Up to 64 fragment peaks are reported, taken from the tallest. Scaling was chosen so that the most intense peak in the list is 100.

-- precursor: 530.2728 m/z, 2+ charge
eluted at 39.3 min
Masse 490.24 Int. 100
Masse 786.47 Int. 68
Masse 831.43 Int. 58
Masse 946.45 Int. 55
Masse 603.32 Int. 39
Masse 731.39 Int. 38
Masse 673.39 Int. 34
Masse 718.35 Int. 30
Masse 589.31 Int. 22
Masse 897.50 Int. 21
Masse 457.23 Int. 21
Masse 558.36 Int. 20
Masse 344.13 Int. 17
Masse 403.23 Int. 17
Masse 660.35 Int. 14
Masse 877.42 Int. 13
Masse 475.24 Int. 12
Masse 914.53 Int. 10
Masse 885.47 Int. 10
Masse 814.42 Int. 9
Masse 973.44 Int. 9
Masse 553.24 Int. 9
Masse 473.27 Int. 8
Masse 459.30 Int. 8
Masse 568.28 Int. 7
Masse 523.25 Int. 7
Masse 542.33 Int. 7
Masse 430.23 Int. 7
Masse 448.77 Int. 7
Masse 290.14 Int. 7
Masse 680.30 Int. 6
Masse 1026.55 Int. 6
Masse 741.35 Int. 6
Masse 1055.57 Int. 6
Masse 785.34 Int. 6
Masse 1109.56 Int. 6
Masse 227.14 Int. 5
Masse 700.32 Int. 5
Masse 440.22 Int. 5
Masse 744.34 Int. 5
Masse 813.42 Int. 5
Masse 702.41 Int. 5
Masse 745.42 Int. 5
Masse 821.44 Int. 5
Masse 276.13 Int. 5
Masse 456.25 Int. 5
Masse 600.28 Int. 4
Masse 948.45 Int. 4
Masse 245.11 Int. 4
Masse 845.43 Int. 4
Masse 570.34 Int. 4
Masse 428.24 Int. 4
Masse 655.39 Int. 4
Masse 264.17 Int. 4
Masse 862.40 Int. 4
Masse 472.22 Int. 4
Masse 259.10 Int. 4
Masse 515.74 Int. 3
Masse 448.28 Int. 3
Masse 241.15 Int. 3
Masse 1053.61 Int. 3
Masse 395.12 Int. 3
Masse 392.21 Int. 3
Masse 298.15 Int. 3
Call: LDLDIPMDK
Reliability: firm, 99%
Modifications: none
Theoretical neutral mass: 1058.5318 Da
Error: -0.7 ppm
Cleavages seen: 5 of 8
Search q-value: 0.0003
Source protein: DNA-directed RNA polymerase subunit beta (rpoB, A5FIJ3)
Observed mass: 1058.531 Da
Assigned peaks: y4 (490.24), y7 (831.43), y8 (946.45), y5 (603.32), y6 (718.35), b4 (457.23), y7-H2O (813.42), y2-NH3 (245.11), y4-H2O (472.22)

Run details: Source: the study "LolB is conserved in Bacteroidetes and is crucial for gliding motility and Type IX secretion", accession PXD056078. The sample under study is from Flavobacterium johnsoniae. Proteolytic enzyme: trypsin. Mass spectrometer: timsTOF Pro.